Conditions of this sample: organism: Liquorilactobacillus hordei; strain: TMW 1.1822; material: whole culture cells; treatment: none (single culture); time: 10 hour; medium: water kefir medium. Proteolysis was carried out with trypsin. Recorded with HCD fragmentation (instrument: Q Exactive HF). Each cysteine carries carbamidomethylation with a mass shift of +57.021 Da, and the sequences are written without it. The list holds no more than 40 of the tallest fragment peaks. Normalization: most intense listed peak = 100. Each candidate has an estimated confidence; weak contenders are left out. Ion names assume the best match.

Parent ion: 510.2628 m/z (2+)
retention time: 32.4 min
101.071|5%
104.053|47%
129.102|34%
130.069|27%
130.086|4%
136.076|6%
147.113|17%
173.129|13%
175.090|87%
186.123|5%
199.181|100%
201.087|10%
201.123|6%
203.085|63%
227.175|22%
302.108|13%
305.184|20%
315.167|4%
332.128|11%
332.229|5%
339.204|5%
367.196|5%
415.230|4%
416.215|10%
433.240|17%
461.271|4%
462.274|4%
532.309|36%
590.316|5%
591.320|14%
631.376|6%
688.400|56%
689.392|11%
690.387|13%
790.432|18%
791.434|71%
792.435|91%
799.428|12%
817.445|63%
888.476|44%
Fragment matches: 101.071 = imm Q | 104.053 = imm M | 129.102 = y_1-H2O | 130.086 = y_1-NH3 | 147.113 = y_1 | 175.090 = a_2 | 201.087 = int. AE | 201.123 = y_2-NH3 | 203.085 = b_2 | 305.184 = y_3 | 315.167 = int. VQS | 332.128 = b_3 | 415.230 = y_4-H2O | 416.215 = y_4-NH3 | 433.240 = y_4 | 532.309 = y_5 | 631.376 = y_6 | 688.400 = y_7 | 799.428 = y_8-H2O | 817.445 = y_8 | 888.476 = y_9
Sequence: MAEGVVQSAK
Posterior probability: 99%
Chemical formula: C42H74N12O15S | Error: -0.7 ppm | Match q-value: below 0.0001 | Organism: Liquorilactobacillus hordei | Precursor neutral mass: 1018.511 Da
Probably co-isolated: LITVEEGKK (2+, m/z 508.80): 227.175 = b_2 | 332.229 = y_3 | 461.271 = y_4 | 590.316 = y_5 | 790.432 = y_7